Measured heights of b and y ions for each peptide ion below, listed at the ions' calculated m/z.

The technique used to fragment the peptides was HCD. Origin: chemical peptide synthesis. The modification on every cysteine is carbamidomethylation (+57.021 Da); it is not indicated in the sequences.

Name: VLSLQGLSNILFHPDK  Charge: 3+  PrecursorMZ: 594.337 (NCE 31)
Mz 147.113 ab 20 id y1
Mz 213.160 ab 71 id b2
Mz 300.192 ab 19 id b3
Mz 359.193 ab 100 id y3
Mz 496.251 ab 45 id y4
Mz 620.838 ab 35 id y11²⁺
Mz 643.320 ab 42 id y5
Mz 684.867 ab 10 id y12²⁺
Mz 741.409 ab 7 id y13²⁺
Mz 756.404 ab 65 id y6
Mz 784.925 ab 30 id y14²⁺
Mz 869.488 ab 18 id y7
Mz 983.531 ab 15 id y8
Mz 1070.563 ab 59 id y9
Mz 1183.647 ab 7 id y10
Mz 1240.668 ab 41 id y11

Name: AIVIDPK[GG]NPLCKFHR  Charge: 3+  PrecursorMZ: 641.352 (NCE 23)
Mz 175.119 ab 2 id y1
Mz 185.128 ab 28 id b2
Mz 284.197 ab 24 id b3
Mz 397.281 ab 4 id b4
Mz 459.246 ab 1 id y3
Mz 479.258 ab 2 id y7²⁺
Mz 512.308 ab 4 id b5
Mz 536.279 ab 1 id y8²⁺
Mz 657.348 ab 2 id y9²⁺
Mz 705.875 ab 75 id y10²⁺
Mz 747.372 ab 2 id y5
Mz 763.388 ab 72 id y11²⁺
Mz 819.930 ab 81 id y12²⁺
Mz 860.456 ab 2 id y6
Mz 869.464 ab 100 id y13²⁺
Mz 874.469 ab 1 id b14²⁺
Mz 957.509 ab 2 id y7

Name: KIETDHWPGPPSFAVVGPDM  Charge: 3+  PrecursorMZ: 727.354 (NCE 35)
Mz 150.058 ab 31 id y1
Mz 242.186 ab 5 id b2
Mz 265.085 ab 21 id y2
Mz 362.138 ab 100 id y3
Mz 371.229 ab 3 id b3
Mz 419.159 ab 74 id y4
Mz 455.725 ab 4 id b7²⁺
Mz 504.251 ab 2 id b8²⁺
Mz 518.228 ab 18 id y5
Mz 532.762 ab 5 id b9²⁺
Mz 581.288 ab 12 id b10²⁺
Mz 587.304 ab 6 id b5
Mz 629.814 ab 5 id b11²⁺
Mz 673.330 ab 10 id b12²⁺
Mz 724.362 ab 13 id b6
Mz 746.865 ab 21 id b13²⁺
Mz 782.383 ab 76 id b14²⁺
Mz 831.917 ab 30 id b15²⁺
Mz 881.452 ab 6 id b16²⁺
Mz 910.442 ab 21 id b7
Mz 1064.516 ab 6 id b9

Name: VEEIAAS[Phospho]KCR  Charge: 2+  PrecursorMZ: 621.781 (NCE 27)
Mz 175.119 ab 11 id y1
Mz 229.118 ab 73 id b2
Mz 335.150 ab 10 id y2
Mz 358.161 ab 100 id b3
Mz 386.662 ab 5 id y6²⁺
Mz 443.204 ab 17 id y7²⁺
Mz 463.245 ab 12 id y3
Mz 471.245 ab 21 id b4
Mz 507.726 ab 40 id y8²⁺
Mz 542.282 ab 11 id b5
Mz 572.247 ab 77 id y9²⁺
Mz 630.243 ab 12 id y4
Mz 701.280 ab 21 id y5
Mz 772.317 ab 70 id y6
Mz 885.401 ab 24 id y7
Mz 1014.444 ab 22 id y8

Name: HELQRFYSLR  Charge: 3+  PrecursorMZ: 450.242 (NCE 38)
Mz 175.119 ab 95 id y1
Mz 267.109 ab 34 id b2
Mz 288.203 ab 9 id y2
Mz 332.680 ab 7 id b5²⁺
Mz 375.235 ab 27 id y3
Mz 380.193 ab 6 id b3
Mz 406.214 ab 2 id b6²⁺
Mz 421.238 ab 3 id y6²⁺
Mz 485.267 ab 9 id y7²⁺
Mz 487.746 ab 2 id b7²⁺
Mz 531.262 ab 7 id b8²⁺
Mz 538.298 ab 26 id y4
Mz 541.809 ab 68 id y8²⁺
Mz 606.330 ab 100 id y9²⁺
Mz 685.367 ab 34 id y5

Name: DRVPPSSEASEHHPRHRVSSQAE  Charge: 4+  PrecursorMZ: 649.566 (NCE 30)
Mz 148.060 ab 61 id y1
Mz 219.098 ab 12 id y2
Mz 272.135 ab 8 id b2
Mz 326.674 ab 8 id b6²⁺
Mz 371.204 ab 75 id b3
Mz 434.712 ab 15 id b8²⁺
Mz 468.257 ab 12 id b4
Mz 470.230 ab 8 id b9²⁺
Mz 480.912 ab 20 id y12³⁺
Mz 576.616 ab 27 id y15³⁺
Mz 583.805 ab 27 id y10²⁺
Mz 619.630 ab 12 id y16³⁺
Mz 648.640 ab 24 id y17³⁺
Mz 652.341 ab 61 id b6
Mz 720.864 ab 34 id y12²⁺
Mz 721.358 ab 36 id b19³⁺
Mz 739.373 ab 24 id b7
Mz 742.353 ab 17 id y20³⁺
Mz 785.385 ab 27 id y13²⁺
Mz 793.055 ab 22 id b21³⁺
Mz 816.734 ab 56 id b22³⁺
Mz 828.901 ab 97 id y14²⁺
Mz 864.420 ab 100 id y15²⁺
Mz 868.416 ab 24 id b8
Mz 928.941 ab 41 id y16²⁺
Mz 972.457 ab 37 id y17²⁺
Mz 1015.973 ab 8 id y18²⁺

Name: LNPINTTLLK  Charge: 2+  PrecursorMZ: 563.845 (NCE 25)
Mz 147.113 ab 2 id y1
Mz 228.134 ab 27 id b2
Mz 325.187 ab 2 id b3
Mz 450.282 ab 100 id y8²⁺
Mz 507.303 ab 6 id y9²⁺
Mz 575.376 ab 2 id y5
Mz 689.419 ab 9 id y6
Mz 802.503 ab 3 id y7
Mz 899.556 ab 47 id y8

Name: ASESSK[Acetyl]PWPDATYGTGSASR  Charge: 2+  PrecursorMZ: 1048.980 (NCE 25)
Mz 262.151 ab 3 id y2
Mz 333.188 ab 2 id y3
Mz 375.151 ab 4 id b4
Mz 462.183 ab 1 id b5
Mz 477.242 ab 4 id y5
Mz 543.247 ab 3 id y11²⁺
Mz 632.289 ab 16 id b6
Mz 635.311 ab 7 id y7
Mz 729.341 ab 1 id b7
Mz 733.339 ab 13 id y14²⁺
Mz 798.374 ab 5 id y8
Mz 818.392 ab 14 id y15²⁺
Mz 861.908 ab 3 id y16²⁺
Mz 899.422 ab 5 id y9
Mz 905.424 ab 1 id y17²⁺
Mz 915.421 ab 11 id b8
Mz 969.945 ab 1 id y18²⁺
Mz 970.459 ab 7 id y10
Mz 1085.486 ab 1 id y11
Mz 1182.539 ab 54 id y12
Mz 1198.537 ab 1 id b11
Mz 1368.618 ab 5 id y13
Mz 1465.671 ab 100 id y14
Mz 1635.776 ab 3 id y15

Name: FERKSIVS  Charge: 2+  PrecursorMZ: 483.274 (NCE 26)
Mz 106.050 ab 2 id y1
Mz 205.118 ab 17 id y2
Mz 277.118 ab 4 id b2
Mz 324.677 ab 1 id b5²⁺
Mz 345.219 ab 5 id y6²⁺
Mz 381.219 ab 18 id b6²⁺
Mz 409.740 ab 1 id y7²⁺
Mz 430.753 ab 100 id b7²⁺
Mz 433.219 ab 1 id b3
Mz 561.314 ab 5 id b4
Mz 648.346 ab 5 id b5
Mz 689.430 ab 2 id y6
Mz 761.430 ab 25 id b6
Mz 860.499 ab 3 id b7